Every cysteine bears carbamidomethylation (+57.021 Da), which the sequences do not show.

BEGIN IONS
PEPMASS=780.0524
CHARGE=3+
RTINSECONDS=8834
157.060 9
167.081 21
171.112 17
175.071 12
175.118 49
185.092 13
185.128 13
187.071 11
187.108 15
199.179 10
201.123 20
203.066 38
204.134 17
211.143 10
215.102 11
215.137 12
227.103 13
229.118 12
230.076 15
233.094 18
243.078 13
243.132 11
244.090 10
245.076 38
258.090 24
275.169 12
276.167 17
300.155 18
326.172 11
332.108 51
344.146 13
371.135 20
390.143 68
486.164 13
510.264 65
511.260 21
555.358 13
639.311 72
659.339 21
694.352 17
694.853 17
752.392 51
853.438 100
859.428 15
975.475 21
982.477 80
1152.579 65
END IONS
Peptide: SDEVDALLEDVGIETLEYATR
Certainty: highly likely
Monoisotopic mass: 2337.1224 Da
Intensity explained: 65%
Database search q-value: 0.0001
Residues the ladder does not order: S1-D2, V4-V11, G12-I13, Y18-A19
What each peak is:
171.11	GI internal
175.07	a2
175.12	y1
185.13	AL internal
187.07	DA internal
187.11	VD-CO internal
201.12	EV-CO internal
203.07	b2
215.10	VD internal
215.14	TL internal
229.12	EV internal
243.13	LE internal
245.08	DE internal
276.17	y2
300.16	DAL internal
332.11	b3
344.15	DEV internal
510.26	y4
639.31	y5
752.39	y6
853.44	y7
982.48	y8
1152.58	y10

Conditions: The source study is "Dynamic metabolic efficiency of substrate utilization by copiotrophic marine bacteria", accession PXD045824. The study covers Alteromonas macleodii and Ruegeria pomeroyi DSS-3. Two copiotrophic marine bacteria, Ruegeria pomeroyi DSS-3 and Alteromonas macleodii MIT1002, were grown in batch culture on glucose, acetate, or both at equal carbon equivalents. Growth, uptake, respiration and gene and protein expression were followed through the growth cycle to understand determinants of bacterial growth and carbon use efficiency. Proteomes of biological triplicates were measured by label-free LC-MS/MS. The proteins were cleaved with trypsin. The instrument was Orbitrap Fusion.